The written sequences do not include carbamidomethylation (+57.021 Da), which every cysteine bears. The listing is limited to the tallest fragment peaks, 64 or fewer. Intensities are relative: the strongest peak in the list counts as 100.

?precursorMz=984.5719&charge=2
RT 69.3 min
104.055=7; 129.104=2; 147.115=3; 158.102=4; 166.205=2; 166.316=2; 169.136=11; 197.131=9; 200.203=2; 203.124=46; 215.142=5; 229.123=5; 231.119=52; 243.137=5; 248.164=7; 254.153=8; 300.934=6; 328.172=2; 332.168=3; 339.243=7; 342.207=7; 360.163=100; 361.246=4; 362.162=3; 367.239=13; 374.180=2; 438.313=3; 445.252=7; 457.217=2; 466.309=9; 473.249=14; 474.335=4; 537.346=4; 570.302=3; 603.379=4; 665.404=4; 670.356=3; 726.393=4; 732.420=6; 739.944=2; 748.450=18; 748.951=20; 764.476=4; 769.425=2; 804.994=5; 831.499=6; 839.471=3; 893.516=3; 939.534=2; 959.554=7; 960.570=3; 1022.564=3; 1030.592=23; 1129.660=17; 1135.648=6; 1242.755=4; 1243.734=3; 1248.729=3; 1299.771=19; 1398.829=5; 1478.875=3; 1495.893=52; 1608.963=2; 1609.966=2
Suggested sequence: MVELPVGLVAQVEELLTK
Match probability: 99%
Modifications: none
Elemental formula: C89H154N20O27S
Calculated mass: 1967.1013 Da
Intensity explained: 86%
Bond coverage: 16 of 17
Precursor neutral mass: 1967.129 Da
Residues the ladder does not order: M1-V2
What each peak is:
104.055  Imm-M
129.104  y1-H2O
147.115  y1
169.136  int PV-CO
197.131  int PV
203.124  a2
215.142  int LT
229.123  int VE
231.119  b2
243.137  int EL
248.164  y2
254.153  int PVG
332.168  a3
342.207  int VEL
360.163  b3
361.246  y3
367.239  int LPVG
445.252  a4
466.309  int PVGLV
473.249  b4
474.335  y4
537.346  int PVGLVA
570.302  b5
603.379  y5
726.393  b7
732.420  y6
748.450  y14²⁺
748.951  y14²⁺ isotope
804.994  y15²⁺
831.499  y7
959.554  y8
1030.592  y9
1129.660  y10
1242.755  y11
1299.771  y12
1398.829  y13
1478.875  y14-NH3
1495.893  y14

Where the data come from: Sample details: material: bacterial cells; medium: meat simulation medium; time: exponential growth phase. The digestion used trypsin. The instrument in this experiment was Q Exactive HF-X; ions were fragmented by HCD.